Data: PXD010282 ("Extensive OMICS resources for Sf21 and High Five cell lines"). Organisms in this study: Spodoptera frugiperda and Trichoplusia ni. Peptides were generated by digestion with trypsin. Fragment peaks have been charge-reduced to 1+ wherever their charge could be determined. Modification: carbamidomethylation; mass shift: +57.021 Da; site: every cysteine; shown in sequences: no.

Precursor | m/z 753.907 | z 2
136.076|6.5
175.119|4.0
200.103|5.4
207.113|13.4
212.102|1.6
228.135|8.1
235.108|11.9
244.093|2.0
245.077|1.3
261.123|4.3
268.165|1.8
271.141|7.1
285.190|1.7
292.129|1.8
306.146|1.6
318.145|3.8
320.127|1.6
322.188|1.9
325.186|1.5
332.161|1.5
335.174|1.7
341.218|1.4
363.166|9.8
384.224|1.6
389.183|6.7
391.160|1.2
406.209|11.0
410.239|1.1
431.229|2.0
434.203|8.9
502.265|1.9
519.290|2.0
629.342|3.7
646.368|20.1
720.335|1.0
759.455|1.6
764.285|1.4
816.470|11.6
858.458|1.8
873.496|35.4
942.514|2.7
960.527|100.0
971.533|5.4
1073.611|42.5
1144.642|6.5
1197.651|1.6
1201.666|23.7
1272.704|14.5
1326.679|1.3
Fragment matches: y9 at 960.527 | y10 at 1073.611 | y8 at 873.496 | y12 at 1201.666 | y5 at 646.368 | y13 at 1272.704 | a2 at 207.113 | b2 at 235.108 | y7 at 816.470 | a5 at 406.209 | b4 at 363.166 | b5 at 434.203 | internal NI at 228.135 | immonium Y at 136.076 | y11 at 1144.642 | internal AGA at 200.103 | y1 at 175.119 | y5-NH3 at 629.342 | y9-H2O at 942.514 | y2 at 322.188 | internal YAG at 292.129 | internal GLP at 268.165 | a4 at 335.174 | y6 at 759.455 | b3 at 306.146 | internal PN at 212.102 | internal LPN at 325.186
Peptide candidates:
1) AYAGAISGGLPNIFR, probability 99%
PTMs: none
Elemental formula: C69H107N19O19
Share of listed intensity explained: 87%
Backbone bonds with an ion: 11 of 14
Organism: Trichoplusia ni
Observed mass: 1505.799 Da
Stretches of unproven order: A1-Y2, P11-I13